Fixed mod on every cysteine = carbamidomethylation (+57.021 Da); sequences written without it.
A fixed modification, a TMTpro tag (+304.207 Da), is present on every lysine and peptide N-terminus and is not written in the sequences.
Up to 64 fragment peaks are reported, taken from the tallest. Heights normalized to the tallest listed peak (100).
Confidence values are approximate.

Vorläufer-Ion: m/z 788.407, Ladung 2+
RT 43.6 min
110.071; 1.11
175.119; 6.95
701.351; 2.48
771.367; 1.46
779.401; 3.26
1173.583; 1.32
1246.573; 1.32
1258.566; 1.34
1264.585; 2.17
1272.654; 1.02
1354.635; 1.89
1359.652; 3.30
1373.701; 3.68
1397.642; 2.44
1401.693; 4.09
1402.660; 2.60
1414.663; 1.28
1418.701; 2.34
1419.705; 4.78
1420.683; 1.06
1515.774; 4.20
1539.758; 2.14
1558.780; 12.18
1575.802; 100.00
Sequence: EQVANSAFVER with a sodium ion in place of a proton (+21.982 Da); the site is not settled 0.40
Neutral mass: 1574.799 Da
Fragment annotation:
1575.80,precursor
175.12,y1
1401.69,b10
1373.70,a10
779.40,precursor-H2O 2+
1173.58,b8
1272.65,b9

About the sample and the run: Sample source (organism): Rattus norvegicus. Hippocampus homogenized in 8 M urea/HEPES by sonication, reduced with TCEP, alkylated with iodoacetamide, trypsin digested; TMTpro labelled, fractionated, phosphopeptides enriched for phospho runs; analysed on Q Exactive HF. Conditions of this sample: material: hippocampus; time: young adult (8 weeks old at start); tmt mix: ethanol gavage and water gavage rats; fraction: 15. Enzyme: trypsin. The data come from Q Exactive HF.